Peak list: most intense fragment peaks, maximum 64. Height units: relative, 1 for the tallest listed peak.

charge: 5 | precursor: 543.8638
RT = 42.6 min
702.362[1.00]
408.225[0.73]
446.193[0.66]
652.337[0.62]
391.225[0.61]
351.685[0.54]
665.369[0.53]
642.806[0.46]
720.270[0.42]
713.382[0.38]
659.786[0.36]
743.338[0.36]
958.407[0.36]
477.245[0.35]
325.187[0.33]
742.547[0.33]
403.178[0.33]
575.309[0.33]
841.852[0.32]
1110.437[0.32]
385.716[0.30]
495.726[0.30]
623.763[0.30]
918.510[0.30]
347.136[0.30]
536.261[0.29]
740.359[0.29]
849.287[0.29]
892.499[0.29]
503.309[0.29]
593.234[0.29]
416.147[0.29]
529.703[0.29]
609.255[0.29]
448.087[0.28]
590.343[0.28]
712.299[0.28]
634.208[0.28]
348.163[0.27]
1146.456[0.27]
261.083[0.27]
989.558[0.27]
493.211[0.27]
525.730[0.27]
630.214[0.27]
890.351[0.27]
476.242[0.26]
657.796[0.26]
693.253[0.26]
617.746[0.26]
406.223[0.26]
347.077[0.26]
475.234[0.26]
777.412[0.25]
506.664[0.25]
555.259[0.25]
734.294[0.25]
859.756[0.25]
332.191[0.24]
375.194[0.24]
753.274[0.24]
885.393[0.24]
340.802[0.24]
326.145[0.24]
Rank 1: HLHSLNLLSSEGGSHEHDINFLMK
Estimated probability: 60%
Alternative assignments: nothing close
Precursor neutral mass: 2714.283 Da
Labelled peaks: y(5) 652.337; b(4) 475.234; b(6) +LN 702.362; b(6) 2+ 351.685; b(7) 2+ +L 408.225; y(16)-H2O 2+ 885.393

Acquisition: Recorded for this sample: organism: Macaca fascicularis; material: sperm. Proteolysis: trypsin. Instrument | timsTOF Pro.